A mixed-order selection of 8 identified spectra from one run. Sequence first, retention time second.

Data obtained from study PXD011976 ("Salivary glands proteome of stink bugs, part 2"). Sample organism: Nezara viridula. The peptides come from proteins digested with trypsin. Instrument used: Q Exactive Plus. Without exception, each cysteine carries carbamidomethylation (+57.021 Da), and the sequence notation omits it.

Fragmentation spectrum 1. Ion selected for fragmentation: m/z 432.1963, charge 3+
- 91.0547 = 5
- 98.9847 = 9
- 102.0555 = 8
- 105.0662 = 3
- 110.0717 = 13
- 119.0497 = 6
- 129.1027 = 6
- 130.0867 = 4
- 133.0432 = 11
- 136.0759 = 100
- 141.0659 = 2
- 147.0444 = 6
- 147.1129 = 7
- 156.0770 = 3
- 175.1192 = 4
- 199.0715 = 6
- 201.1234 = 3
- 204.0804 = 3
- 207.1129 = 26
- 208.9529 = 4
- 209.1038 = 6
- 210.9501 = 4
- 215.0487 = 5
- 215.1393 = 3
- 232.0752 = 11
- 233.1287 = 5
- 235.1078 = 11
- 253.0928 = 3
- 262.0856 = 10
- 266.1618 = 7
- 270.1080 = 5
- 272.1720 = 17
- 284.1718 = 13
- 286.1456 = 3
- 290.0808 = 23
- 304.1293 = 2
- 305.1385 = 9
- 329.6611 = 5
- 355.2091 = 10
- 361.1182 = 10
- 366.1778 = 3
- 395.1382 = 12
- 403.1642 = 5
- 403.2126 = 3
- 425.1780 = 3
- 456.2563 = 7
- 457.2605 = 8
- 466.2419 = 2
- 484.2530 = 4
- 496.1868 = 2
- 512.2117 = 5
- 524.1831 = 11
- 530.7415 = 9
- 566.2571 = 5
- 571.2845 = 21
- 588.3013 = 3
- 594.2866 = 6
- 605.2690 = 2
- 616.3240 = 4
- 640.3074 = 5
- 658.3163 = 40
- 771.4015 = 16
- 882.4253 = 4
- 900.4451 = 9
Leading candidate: YACEISSEAHK
Certainty: almost certain, 99%
Explained peaks: 147.1129 = y1 +K | 284.1718 = y2 +H | 355.2091 = y3 +A | 484.2530 = y4 +E | 571.2845 = y5 +S | 286.1456 = y5^2+ | 658.3163 = y6 +S | 329.6611 = y6^2+ | 771.4015 = y7 +I | 900.4451 = y8 +E | 530.7415 = y9^2+ +C | 566.2571 = y10^2+ +A | 235.1078 = b2 +YA | 395.1382 = b3 +C | 524.1831 = b4 +E | 129.1027 = y1-H2O | 130.0867 = y1-NH3 | 266.1618 = y2-H2O | 466.2419 = y4-H2O | 640.3074 = y6-H2O | 882.4253 = y8-H2O | 207.1129 = a2 | 496.1868 = a4 | 201.1234 = IS internal | 204.0804 = AC-CO internal | 209.1038 = AH internal | 232.0752 = AC internal | 262.0856 = CE-CO internal | 290.0808 = CE internal | 361.1182 = ACE internal | 403.1642 = CEI internal | 425.1780 = SEAH internal | 102.0555 = E immonium | 110.0717 = H immonium | 133.0432 = C(cam) immonium | 136.0759 = Y immonium
RT (min): 13.7

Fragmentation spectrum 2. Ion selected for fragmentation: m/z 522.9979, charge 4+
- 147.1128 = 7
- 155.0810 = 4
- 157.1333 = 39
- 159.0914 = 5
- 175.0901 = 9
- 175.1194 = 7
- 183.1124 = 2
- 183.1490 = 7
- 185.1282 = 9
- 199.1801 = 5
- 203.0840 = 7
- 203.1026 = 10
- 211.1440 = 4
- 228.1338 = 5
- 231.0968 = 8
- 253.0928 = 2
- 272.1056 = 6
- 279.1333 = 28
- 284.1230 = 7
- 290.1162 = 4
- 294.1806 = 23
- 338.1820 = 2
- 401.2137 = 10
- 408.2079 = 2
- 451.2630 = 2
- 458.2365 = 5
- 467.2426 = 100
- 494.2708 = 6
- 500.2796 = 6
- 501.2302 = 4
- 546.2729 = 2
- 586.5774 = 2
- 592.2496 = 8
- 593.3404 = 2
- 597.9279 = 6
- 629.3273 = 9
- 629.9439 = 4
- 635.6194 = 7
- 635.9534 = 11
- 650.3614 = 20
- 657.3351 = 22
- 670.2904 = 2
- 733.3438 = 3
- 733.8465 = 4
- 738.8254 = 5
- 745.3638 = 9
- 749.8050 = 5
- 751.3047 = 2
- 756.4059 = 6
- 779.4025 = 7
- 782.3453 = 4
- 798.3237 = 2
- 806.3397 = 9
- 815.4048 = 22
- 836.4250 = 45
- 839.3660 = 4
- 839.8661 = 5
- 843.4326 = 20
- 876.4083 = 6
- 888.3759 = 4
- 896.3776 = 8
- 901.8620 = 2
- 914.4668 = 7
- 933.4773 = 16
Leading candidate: ALLNNSHYYHMAQHDFK
Certainty: almost certain, 99%
Explained peaks: 147.1128 = y1 +K | 294.1806 = y2 +F | 546.2729 = y4 +HD | 745.3638 = y6 +AQ | 876.4083 = y7 +M | 670.2904 = y10^2+ +YYH | 738.8254 = y11^2+ +H | 782.3453 = y12^2+ +S | 839.3660 = y13^2+ +N | 896.3776 = y14^2+ +N | 597.9279 = y14^3+ | 635.6194 = y15^3+ +L | 185.1282 = b2 +AL | 157.1333 = a2 | 635.9534 = y15^3+ M+1 | 839.8661 = y13^2+ M+1
Probably co-isolated: LPGEGAALYR [z=2] - 175.1194 = y1 | 211.1440 = b2 | 338.1820 = y2 | 451.2630 = y3 | 593.3404 = y5 | 650.3614 = y6 | 779.4025 = y7 | 836.4250 = y8 | 933.4773 = y9
RT (min): 24.9

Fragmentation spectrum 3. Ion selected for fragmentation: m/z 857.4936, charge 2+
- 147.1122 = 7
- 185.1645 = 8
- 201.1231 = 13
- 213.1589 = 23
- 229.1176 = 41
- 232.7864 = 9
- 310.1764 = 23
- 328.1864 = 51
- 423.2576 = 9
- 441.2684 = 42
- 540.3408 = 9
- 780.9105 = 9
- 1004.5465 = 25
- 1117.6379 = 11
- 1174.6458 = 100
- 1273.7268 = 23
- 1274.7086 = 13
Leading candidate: EVVLVGLECLQTLLK
Certainty: almost certain, 99%
Explained peaks: 147.1122 = y1 +K | 1004.5465 = y8 | 1117.6379 = y9 +L | 1174.6458 = y10 +G | 1273.7268 = y11 +V | 229.1176 = b2 +EV | 328.1864 = b3 +V | 441.2684 = b4 +L | 540.3408 = b5 +V | 310.1764 = b3-H2O | 423.2576 = b4-H2O | 201.1231 = a2 | 185.1645 = VL-CO internal | 213.1589 = VL internal
RT (min): 63.9

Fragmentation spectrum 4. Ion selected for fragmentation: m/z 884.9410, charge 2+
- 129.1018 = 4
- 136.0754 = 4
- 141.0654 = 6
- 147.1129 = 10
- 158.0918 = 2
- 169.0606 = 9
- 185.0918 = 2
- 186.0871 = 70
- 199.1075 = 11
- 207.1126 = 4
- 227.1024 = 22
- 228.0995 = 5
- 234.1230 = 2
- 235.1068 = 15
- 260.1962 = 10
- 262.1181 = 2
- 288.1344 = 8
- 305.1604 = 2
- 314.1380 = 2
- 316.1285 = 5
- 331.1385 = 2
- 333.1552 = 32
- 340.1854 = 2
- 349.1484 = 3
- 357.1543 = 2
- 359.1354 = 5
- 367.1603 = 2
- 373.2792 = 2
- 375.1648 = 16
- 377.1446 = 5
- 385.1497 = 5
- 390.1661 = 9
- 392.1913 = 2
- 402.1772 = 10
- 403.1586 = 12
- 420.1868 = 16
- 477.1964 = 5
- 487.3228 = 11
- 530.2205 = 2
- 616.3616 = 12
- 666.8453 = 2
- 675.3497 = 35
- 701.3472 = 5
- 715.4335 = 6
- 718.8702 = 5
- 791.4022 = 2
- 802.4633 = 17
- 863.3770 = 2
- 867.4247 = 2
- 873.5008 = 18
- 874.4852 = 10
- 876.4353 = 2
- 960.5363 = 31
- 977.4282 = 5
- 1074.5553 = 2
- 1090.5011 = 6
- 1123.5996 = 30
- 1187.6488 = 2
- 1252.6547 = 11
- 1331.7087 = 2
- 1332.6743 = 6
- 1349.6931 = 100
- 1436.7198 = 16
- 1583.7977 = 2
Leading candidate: ANFSPEYSASVENILK
Certainty: almost certain, 99%
Explained peaks: 147.1129 = y1 +K | 260.1962 = y2 +L | 373.2792 = y3 +I | 487.3228 = y4 +N | 616.3616 = y5 +E | 715.4335 = y6 +V | 802.4633 = y7 +S | 873.5008 = y8 +A | 960.5363 = y9 +S | 1123.5996 = y10 +Y | 1252.6547 = y11 +E | 1349.6931 = y12 +P | 675.3497 = y12^2+ | 1436.7198 = y13 +S | 718.8702 = y13^2+ | 1583.7977 = y14 +F | 186.0871 = b2 +AN | 333.1552 = b3 +F | 420.1868 = b4 +S | 129.1018 = y1-H2O | 1332.6743 = y12-NH3 | 666.8453 = y12-NH3^2+ | 169.0606 = b2-NH3 | 316.1285 = b3-NH3 | 402.1772 = b4-H2O | 403.1586 = b4-NH3 | 158.0918 = a2 | 305.1604 = a3 | 392.1913 = a4 | 876.4353 = p-NH3^2+ | 185.0918 = SP internal | 199.1075 = PE-CO internal | 207.1126 = FS-CO internal | 227.1024 = PE internal | 234.1230 = NF-CO internal | 235.1068 = FS internal | 262.1181 = NF internal | 331.1385 = NFS-H2O internal | 349.1484 = NFS internal | 390.1661 = PEY internal | 477.1964 = SPEY internal | 136.0754 = Y immonium
RT (min): 42.4

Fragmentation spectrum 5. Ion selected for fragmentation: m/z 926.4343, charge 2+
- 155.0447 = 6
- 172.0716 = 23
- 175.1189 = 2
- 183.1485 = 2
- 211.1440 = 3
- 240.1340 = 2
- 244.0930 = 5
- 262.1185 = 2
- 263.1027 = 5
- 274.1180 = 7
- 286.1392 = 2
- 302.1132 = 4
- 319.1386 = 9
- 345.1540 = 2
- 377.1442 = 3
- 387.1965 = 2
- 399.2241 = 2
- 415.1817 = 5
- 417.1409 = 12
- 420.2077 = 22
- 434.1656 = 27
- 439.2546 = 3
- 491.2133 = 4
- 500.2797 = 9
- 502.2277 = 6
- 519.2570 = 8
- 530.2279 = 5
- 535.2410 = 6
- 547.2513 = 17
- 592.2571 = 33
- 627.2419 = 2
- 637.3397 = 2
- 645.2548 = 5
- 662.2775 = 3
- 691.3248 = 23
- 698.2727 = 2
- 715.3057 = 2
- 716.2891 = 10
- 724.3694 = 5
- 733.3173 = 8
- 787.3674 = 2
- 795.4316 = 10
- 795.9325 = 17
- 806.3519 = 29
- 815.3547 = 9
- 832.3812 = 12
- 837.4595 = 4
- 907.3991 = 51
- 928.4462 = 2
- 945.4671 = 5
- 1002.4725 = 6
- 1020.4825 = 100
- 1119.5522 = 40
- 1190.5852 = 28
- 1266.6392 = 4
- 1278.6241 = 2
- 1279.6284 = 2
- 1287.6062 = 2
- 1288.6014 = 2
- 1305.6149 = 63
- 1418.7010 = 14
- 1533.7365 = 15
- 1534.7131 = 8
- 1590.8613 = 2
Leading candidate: GNFDIDAVLTDVGDGSEK
Certainty: almost certain, 99%
Explained peaks: 420.2077 = y4 | 535.2410 = y5 +D | 592.2571 = y6 +G | 691.3248 = y7 +V | 806.3519 = y8 +D | 907.3991 = y9 +T | 1020.4825 = y10 +L | 1119.5522 = y11 +V | 1190.5852 = y12 +A | 1305.6149 = y13 +D | 1418.7010 = y14 +I | 1533.7365 = y15 +D | 172.0716 = b2 +GN | 319.1386 = b3 +F | 434.1656 = b4 +D | 547.2513 = b5 +I | 662.2775 = b6 +D | 733.3173 = b7 +A | 832.3812 = b8 +V | 945.4671 = b9 +L | 1002.4725 = y10-H2O | 502.2277 = y10-NH3^2+ | 1287.6062 = y13-H2O | 155.0447 = b2-NH3 | 302.1132 = b3-NH3 | 417.1409 = b4-NH3 | 530.2279 = b5-NH3 | 645.2548 = b6-NH3 | 715.3057 = b7-H2O | 716.2891 = b7-NH3 | 815.3547 = b8-NH3 | 928.4462 = b9-NH3 | 519.2570 = a5 | 262.1185 = NF internal | 263.1027 = FD internal | 286.1392 = DAV internal | 377.1442 = NFD internal | 399.2241 = IDAV internal | 415.1817 = DIDA internal | 491.2133 = FDID internal | 1288.6014 = y13-H2O M+1
RT (min): 48.1

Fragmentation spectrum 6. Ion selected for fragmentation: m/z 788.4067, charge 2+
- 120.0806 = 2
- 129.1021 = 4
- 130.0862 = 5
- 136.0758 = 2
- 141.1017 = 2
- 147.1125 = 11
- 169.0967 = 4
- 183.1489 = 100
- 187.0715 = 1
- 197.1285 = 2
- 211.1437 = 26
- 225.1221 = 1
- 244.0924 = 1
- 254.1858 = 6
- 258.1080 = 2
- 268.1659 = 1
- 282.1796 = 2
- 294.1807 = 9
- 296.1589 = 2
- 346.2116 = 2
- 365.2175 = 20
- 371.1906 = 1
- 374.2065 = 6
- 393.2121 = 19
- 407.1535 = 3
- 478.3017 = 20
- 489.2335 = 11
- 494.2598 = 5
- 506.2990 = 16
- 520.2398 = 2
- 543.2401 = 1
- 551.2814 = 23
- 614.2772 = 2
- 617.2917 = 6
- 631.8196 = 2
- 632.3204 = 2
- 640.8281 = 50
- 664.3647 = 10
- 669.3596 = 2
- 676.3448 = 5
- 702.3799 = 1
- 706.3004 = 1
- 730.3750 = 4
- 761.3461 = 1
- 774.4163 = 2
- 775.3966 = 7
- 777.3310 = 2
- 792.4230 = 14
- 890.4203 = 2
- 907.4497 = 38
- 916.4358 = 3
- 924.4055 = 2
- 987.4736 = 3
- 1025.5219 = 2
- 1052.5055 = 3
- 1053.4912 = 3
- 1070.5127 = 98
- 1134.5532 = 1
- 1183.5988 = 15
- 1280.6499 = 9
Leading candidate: [-17.0265]-QLAPIYDQLGEAFK
Certainty: almost certain, 99%
Explained peaks: 147.1125 = y1 +K | 294.1807 = y2 +F | 365.2175 = y3 +A | 494.2598 = y4 +E | 551.2814 = y5 +G | 664.3647 = y6 +L | 792.4230 = y7 +Q | 907.4497 = y8 +D | 1070.5127 = y9 +Y | 1183.5988 = y10 +I | 1280.6499 = y11 +P | 640.8281 = y11^2+ | 676.3448 = y12^2+ +A | 225.1221 = b2 +[-17.0265]-QL | 296.1589 = b3 +A | 393.2121 = b4 +P | 506.2990 = b5 +I | 669.3596 = b6 +Y | 1025.5219 = b9 +DQL | 129.1021 = y1-H2O | 130.0862 = y1-NH3 | 774.4163 = y7-H2O | 775.3966 = y7-NH3 | 890.4203 = y8-NH3 | 1052.5055 = y9-H2O | 1053.4912 = y9-NH3 | 631.8196 = y11-H2O^2+ | 632.3204 = y11-NH3^2+ | 197.1285 = a2 | 268.1659 = a3 | 478.3017 = a5 | 141.1017 = AP-CO internal | 169.0967 = AP internal | 183.1489 = PI-CO internal | 187.0715 = GE internal | 211.1437 = PI internal | 244.0924 = DQ internal | 258.1080 = GEA internal | 282.1796 = LAP internal | 371.1906 = LGEA internal | 374.2065 = PIY internal | 407.1535 = YDQ internal | 489.2335 = PIYD internal | 520.2398 = IYDQ internal | 617.2917 = PIYDQ internal | 730.3750 = PIYDQL internal | 120.0806 = F immonium | 136.0758 = Y immonium
RT (min): 58.0

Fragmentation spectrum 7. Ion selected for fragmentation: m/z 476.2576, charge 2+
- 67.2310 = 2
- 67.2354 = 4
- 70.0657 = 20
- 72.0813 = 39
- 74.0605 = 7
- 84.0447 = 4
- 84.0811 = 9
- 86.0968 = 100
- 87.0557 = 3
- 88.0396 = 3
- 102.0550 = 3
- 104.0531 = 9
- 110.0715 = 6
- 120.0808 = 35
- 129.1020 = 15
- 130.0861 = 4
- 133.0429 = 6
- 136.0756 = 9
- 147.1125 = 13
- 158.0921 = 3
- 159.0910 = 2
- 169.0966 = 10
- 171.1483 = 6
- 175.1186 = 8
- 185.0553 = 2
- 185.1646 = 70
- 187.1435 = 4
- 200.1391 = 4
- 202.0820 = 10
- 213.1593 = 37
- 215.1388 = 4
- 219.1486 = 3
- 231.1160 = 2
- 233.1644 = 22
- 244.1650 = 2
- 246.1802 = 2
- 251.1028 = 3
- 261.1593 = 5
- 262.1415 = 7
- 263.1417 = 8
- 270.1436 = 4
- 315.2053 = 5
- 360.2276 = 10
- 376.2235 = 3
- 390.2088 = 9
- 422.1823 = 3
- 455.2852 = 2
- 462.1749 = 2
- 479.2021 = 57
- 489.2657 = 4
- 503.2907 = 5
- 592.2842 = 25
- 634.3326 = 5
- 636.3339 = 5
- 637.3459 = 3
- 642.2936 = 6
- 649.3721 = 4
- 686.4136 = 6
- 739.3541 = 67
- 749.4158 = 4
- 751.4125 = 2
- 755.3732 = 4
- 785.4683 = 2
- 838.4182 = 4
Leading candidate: LVFIGSCR
Certainty: almost certain, 99%
Explained peaks: 175.1186 = y1 +R | 422.1823 = y3 +SC | 479.2021 = y4 +G | 592.2842 = y5 +I | 739.3541 = y6 +F | 838.4182 = y7 +V | 213.1593 = b2 +LV | 360.2276 = b3 +F | 158.0921 = y1-NH3 | 462.1749 = y4-NH3 | 185.1646 = a2 | 233.1644 = FI-CO internal | 261.1593 = FI internal | 72.0813 = V immonium | 86.0968 = L/I immonium | 120.0808 = F immonium | 133.0429 = C(cam) immonium
RT (min): 29.5

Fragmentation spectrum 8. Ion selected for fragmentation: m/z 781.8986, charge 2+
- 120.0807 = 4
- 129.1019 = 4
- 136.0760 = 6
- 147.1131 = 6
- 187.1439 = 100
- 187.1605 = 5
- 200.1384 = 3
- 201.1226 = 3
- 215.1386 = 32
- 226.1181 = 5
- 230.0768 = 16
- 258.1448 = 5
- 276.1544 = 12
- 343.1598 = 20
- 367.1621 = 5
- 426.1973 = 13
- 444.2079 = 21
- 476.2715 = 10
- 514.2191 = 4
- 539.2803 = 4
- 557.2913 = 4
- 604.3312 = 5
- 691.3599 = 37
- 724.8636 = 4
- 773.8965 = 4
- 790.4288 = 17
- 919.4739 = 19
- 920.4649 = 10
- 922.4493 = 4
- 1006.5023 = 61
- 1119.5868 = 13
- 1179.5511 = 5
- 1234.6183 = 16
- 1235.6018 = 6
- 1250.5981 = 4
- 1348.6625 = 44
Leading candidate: TINDLSEVSQSIEK
Certainty: almost certain, 99%
Explained peaks: 147.1131 = y1 +K | 276.1544 = y2 +E | 476.2715 = y4 +SI | 604.3312 = y5 +Q | 691.3599 = y6 +S | 790.4288 = y7 +V | 919.4739 = y8 +E | 1006.5023 = y9 +S | 1119.5868 = y10 +L | 1234.6183 = y11 +D | 1348.6625 = y12 +N | 215.1386 = b2 +TI | 444.2079 = b4 +ND | 557.2913 = b5 +L | 129.1019 = y1-H2O | 258.1448 = y2-H2O | 426.1973 = b4-H2O | 539.2803 = b5-H2O | 187.1439 = a2 | 201.1226 = LS internal | 230.0768 = ND internal | 343.1598 = IND internal
RT (min): 32.2